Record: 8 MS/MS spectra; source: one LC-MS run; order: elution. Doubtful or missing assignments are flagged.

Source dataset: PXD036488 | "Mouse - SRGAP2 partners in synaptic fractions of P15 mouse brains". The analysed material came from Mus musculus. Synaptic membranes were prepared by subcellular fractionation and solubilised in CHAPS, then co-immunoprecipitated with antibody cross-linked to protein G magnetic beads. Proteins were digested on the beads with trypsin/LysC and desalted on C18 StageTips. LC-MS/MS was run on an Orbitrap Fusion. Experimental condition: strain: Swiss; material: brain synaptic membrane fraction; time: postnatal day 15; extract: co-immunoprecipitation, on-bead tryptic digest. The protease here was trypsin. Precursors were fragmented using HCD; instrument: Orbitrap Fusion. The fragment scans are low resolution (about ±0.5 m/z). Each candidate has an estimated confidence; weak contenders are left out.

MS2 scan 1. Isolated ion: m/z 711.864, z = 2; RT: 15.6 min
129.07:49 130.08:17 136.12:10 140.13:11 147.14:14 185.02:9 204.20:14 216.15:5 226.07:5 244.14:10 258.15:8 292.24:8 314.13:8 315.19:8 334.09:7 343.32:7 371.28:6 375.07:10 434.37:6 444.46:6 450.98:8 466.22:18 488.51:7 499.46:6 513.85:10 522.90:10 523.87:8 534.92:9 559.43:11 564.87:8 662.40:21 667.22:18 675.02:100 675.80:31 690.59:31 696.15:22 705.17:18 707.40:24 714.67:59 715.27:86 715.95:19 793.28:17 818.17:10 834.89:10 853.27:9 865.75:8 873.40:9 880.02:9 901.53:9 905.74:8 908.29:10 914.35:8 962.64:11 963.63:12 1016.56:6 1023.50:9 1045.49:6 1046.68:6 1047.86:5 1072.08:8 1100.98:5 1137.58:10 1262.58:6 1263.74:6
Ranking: unidentified

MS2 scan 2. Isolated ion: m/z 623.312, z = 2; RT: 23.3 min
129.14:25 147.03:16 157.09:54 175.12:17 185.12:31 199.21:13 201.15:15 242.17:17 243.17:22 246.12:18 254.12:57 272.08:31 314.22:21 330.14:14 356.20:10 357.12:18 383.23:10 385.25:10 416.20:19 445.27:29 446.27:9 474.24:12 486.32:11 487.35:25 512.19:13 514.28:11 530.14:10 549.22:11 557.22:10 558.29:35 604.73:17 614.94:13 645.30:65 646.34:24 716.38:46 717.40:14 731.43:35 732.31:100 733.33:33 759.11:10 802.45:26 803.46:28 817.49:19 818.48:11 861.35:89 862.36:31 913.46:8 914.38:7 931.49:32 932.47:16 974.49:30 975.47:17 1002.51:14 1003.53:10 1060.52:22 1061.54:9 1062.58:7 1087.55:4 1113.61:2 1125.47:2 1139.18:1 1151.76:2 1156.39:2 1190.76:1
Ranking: {"[Acetyl]-ASNNTASIAQAR": "firm"}
Peak identities: y1-H2O (157.09), y1 (175.12), b2 (201.15), y2 (246.12), y3-H2O (356.20), y3-NH3 (357.12), y4 (445.27), y4 iso1 (446.27), b5-H2O (512.19), b5 (530.14), y5 (558.29), y6 (645.30), y6 iso1 (646.34), y7 (716.38), y7 iso1 (717.40), y8 (817.49), y8 iso1 (818.48), y9-H2O (913.46), y9 (931.49), y9 iso1 (932.47)

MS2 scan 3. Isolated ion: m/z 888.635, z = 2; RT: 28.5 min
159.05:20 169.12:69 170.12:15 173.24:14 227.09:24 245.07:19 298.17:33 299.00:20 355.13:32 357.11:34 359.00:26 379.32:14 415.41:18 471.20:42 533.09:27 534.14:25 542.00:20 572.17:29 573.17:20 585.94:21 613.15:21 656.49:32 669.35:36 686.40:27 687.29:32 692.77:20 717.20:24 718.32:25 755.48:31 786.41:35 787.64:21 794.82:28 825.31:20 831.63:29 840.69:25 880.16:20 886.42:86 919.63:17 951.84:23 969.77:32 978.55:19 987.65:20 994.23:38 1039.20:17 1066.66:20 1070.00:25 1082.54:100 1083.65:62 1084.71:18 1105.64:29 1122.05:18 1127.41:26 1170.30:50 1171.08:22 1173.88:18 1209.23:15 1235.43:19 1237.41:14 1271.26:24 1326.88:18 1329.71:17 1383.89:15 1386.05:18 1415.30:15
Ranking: no peptide assigned

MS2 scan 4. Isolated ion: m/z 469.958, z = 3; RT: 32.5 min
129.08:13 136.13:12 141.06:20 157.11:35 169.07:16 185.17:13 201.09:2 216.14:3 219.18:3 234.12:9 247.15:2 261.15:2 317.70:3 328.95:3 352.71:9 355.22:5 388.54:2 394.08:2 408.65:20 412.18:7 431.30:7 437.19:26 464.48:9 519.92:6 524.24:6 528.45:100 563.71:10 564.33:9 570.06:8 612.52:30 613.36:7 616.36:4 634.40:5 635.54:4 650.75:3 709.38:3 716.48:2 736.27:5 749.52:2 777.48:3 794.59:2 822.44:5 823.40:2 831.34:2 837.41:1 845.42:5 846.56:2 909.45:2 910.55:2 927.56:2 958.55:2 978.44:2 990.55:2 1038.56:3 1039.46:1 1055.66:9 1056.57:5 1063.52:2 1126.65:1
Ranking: none found

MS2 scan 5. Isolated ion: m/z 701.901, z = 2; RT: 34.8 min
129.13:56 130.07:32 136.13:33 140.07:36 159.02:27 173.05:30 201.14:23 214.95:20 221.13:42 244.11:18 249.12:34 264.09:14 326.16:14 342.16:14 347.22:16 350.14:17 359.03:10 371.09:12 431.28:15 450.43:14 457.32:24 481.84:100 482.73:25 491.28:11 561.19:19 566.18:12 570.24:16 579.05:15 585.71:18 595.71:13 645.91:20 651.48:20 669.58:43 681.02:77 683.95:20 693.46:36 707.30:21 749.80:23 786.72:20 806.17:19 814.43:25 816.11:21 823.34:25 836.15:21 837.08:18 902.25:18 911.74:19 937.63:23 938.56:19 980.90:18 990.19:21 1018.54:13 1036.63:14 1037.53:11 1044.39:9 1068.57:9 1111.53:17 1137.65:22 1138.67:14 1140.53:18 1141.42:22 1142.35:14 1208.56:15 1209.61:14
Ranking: not identified

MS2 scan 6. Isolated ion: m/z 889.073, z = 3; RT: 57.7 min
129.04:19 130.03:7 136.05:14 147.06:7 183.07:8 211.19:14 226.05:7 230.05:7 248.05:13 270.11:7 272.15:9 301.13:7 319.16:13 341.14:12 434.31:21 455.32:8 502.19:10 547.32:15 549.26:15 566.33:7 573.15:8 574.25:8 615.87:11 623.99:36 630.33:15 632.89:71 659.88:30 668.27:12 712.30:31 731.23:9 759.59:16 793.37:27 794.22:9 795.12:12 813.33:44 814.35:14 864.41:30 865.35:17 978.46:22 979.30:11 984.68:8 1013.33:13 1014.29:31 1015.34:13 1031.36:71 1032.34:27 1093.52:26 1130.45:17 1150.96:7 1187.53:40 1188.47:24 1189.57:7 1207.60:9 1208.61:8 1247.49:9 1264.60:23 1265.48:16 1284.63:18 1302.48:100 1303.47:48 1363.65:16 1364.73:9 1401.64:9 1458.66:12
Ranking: no confident match

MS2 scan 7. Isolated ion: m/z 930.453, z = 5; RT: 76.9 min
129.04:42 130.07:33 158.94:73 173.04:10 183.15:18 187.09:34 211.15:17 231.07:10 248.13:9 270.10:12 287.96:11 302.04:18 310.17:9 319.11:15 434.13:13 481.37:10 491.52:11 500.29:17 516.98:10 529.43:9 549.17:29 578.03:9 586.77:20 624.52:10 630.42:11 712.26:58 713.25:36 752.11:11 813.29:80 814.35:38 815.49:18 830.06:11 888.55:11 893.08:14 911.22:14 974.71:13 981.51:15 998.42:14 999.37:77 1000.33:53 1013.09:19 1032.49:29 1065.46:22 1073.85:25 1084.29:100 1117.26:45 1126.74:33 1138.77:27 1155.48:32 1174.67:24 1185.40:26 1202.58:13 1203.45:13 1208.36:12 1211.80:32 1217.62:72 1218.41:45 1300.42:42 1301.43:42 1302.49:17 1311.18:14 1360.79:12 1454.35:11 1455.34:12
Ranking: no peptide assigned

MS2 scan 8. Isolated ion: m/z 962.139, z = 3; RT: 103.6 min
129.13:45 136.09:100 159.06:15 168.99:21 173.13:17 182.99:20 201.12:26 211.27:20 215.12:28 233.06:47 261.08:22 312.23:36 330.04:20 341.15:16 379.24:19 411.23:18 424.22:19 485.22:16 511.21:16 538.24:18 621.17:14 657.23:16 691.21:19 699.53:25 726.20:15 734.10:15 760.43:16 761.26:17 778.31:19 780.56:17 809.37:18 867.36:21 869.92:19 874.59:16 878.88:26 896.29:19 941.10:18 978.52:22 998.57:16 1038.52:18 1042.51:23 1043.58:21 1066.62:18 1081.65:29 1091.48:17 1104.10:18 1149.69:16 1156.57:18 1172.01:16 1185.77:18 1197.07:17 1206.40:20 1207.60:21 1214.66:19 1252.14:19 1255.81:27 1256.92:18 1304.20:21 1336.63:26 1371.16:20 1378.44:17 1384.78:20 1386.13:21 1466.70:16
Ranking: unassigned